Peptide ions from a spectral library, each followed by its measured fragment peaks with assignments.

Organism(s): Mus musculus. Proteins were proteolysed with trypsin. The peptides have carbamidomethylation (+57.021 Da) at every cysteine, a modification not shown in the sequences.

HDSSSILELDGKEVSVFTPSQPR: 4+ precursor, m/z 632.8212
1. 101.071   11 <immonium Q>
2. 102.055   12 <immonium E>
3. 104.053   6
4. 110.072   25 <immonium H>
5. 120.081   87 <immonium F>
6. 129.102   42
7. 130.086   10
8. 136.076   47
9. 143.118   6
10. 147.112   17
11. 159.091   9
12. 171.112   6
13. 173.129   16 <int(SI-CO)>
14. 175.118   13 <y1>
15. 185.128   8
16. 186.123   7 <int(GK)>
17. 201.122   13 <int(SI)>
18. 204.135   8
19. 215.138   13 <int(LE-CO)>
20. 223.108   16
21. 243.133   12 <int(LE)>
22. 249.123   6 <int(FT)>
23. 251.101   8
24. 251.150   8
25. 253.093   9 <b2>
26. 255.145   6 <y2-NH3>
27. 272.171   12 <y2>
28. 292.661   32 <y5^2+>
29. 382.193   6
30. 487.264   19 <y4>
31. 502.295   8
32. 514.189   7 <b5>
33. 577.763   10 <b11^2+>
34. 584.315   100 <y5>
35. 586.764   7
36. 588.311   22
37. 599.283   6 <a6>
38. 609.264   13 <b6-H2O>
39. 623.803   6
40. 627.271   24 <b6>
41. 685.360   32 <y6>
42. 701.382   10 <y19^3+>
43. 706.341   7 <b13^2+>
44. 740.359   19 <b7>
45. 741.353   8
46. 763.382   7
47. 764.381   10
48. 789.381   6
49. 790.390   14 <b15-H2O^2+>
50. 790.880   7 <b15-NH3^2+>
51. 799.391   9 <b15^2+>
52. 799.876   7
53. 814.430   9 <y7-H2O>
54. 831.443   6
55. 832.439   21 <y7>
56. 833.432   9
57. 869.394   18 <b8>
58. 874.411   7
59. 967.486   9
60. 982.486   7 <b9>
61. 1014.584   6
62. 1080.546   6
63. 1097.506   10 <b10>
64. 1154.533   7 <b11>
Estimated confidence: 99%

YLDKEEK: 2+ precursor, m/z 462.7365
1. 101.071   2
2. 102.055   3 <immonium E>
3. 110.072   18
4. 112.087   2
5. 119.049   2
6. 129.066   2
7. 129.102   28 <y1-H2O>
8. 130.086   12 <y1-NH3>
9. 136.076   100 <immonium Y>
10. 141.102   2
11. 147.113   15 <y1>
12. 158.092   2
13. 175.119   8
14. 186.087   3
15. 187.071   2
16. 212.103   2
17. 220.108   2
18. 221.104   2
19. 221.140   4
20. 226.118   4
21. 235.143   2
22. 237.133   3
23. 240.135   4
24. 244.130   5 <int(DK)>
25. 244.164   4
26. 249.099   4
27. 249.159   40 <a2>
28. 258.144   10 <y2-H2O>
29. 267.107   3
30. 276.155   9 <y2>
31. 277.155   6 <b2>
32. 288.202   2
33. 355.158   2 <int(DKE-H2O)>
34. 359.027   3
35. 360.028   5
36. 373.170   4 <int(DKE)>
37. 381.205   6 <y6^2+>
38. 387.188   7 <y3-H2O>
39. 390.207   2
40. 392.178   2 <b3>
41. 405.197   5 <y3>
42. 406.694   2
43. 412.699   4
44. 430.088   2
45. 453.727   4 <precursor-H2O^2+>
46. 454.227   4 <precursor-NH3^2+>
47. 467.185   2
48. 486.251   3
49. 502.211   5 <int(DKEE)>
50. 528.784   2
51. 533.293   10 <y4>
52. 534.265   4
53. 536.288   2
54. 615.301   4
55. 627.289   2
56. 630.308   6 <y5-H2O>
57. 631.301   4
58. 648.319   44 <y5>
59. 675.330   4
60. 743.380   3
61. 761.404   24 <y6>
62. 762.393   2
63. 778.363   3 <b6>
64. 796.362   3
Estimated confidence: 99%